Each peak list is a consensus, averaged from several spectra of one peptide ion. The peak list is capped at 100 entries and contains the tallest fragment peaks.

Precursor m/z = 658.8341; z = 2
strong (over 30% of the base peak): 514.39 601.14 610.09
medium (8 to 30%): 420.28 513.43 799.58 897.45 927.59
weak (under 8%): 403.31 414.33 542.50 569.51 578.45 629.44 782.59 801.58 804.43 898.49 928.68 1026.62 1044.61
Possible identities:
- YQKS(ph)TDLLIR: 65%
- YQKST(ph)DLLIR: 30%
Fragment assignments, taking the likeliest candidate: {"514.39": "y4", "629.44": "y5", "897.45": "y7", "513.43": "y8 2+", "420.28": "b3", "799.58": "y7-H3PO4", "927.59": "y8-H3PO4", "403.31": "b3-NH3", "1044.61": "b9-H3PO4", "610.09": "precursor-H3PO4 2+", "928.68": "y8-H3PO4 isotope"}

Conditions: The origin of the sample is Plasmodium falciparum. The data were collected using CID fragmentation. Fragments were measured at unit resolution, so match them within 0.5 m/z.